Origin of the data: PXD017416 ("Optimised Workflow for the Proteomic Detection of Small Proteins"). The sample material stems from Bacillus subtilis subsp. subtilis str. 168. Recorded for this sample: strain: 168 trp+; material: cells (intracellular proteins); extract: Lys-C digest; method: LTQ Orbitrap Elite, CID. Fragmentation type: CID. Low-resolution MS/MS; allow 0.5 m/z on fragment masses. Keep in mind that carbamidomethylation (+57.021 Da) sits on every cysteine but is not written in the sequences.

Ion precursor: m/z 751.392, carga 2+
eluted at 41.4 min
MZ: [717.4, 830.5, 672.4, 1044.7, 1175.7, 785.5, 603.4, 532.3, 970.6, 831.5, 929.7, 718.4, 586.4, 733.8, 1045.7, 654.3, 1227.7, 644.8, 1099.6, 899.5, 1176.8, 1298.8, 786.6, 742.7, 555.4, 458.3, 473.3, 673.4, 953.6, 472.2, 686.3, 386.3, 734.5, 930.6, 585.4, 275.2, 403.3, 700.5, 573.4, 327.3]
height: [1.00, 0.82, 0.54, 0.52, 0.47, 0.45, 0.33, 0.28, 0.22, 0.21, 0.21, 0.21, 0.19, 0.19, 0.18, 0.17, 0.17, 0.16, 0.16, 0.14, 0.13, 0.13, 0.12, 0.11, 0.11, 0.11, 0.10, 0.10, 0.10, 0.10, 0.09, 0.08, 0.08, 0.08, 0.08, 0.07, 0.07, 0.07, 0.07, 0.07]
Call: no peptide assigned
Observed mass: 1500.769 Da